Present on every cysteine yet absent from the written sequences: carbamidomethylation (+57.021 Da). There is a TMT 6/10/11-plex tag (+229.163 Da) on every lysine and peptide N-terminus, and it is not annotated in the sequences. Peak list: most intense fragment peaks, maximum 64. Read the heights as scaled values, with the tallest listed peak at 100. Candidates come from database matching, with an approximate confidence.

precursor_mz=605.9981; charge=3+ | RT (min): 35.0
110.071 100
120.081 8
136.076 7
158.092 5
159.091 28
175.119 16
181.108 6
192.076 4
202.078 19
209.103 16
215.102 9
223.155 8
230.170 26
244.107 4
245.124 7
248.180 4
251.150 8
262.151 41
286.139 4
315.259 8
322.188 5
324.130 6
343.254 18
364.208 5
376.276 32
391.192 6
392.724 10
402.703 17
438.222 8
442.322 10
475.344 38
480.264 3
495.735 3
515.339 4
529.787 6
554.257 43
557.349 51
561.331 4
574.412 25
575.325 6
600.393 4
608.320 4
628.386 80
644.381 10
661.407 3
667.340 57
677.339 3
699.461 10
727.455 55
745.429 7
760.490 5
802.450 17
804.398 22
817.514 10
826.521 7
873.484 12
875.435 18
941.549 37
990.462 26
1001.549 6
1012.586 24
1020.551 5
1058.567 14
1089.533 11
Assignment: IVDAVVDAHLYESR, 99%
Mass error: -0.3 ppm
Bond coverage: 13 of 13
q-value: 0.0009
Observed mass: 1814.972 Da
Order taken from the database: none
Identified fragments:
ion	m/z
immonium H	110.071
immonium Y	136.076
y1-NH3	158.092
y1	175.119
int(AH-CO)	181.108
int(AH)	209.103
int(VD)	215.102
int(HL-CO)	223.155
cleaved tag	230.170
y2-NH3	245.124
int(HL)	251.150
y2	262.151
int(VDA)	286.139
a1	315.259
int(AHL)	322.188
int(DAH)	324.130
b1	343.254
y3	391.192
y6++	402.703
y7++	438.222
b2	442.322
y8++	495.735
y4	554.257
b3	557.349
b9++	575.325
a4	600.393
b4	628.386
y5	667.340
a5	699.461
b5	727.455
y6	804.398
b6	826.521
y7	875.435
b7	941.549
y8	990.462
b8	1012.586
y9	1089.533

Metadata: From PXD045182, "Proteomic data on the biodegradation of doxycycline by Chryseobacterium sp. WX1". The sample originates from Chryseobacterium sp. P567. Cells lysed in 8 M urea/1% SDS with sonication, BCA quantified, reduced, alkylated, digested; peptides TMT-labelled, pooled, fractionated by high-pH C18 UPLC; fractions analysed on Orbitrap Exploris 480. Conditions of this sample: strain: WX1; material: cells; time: 24 h; medium: doxycycline degradation medium. Digestion was done with trypsin. The measurements used Orbitrap Exploris 480 as the mass spectrometer and HCD for fragmentation.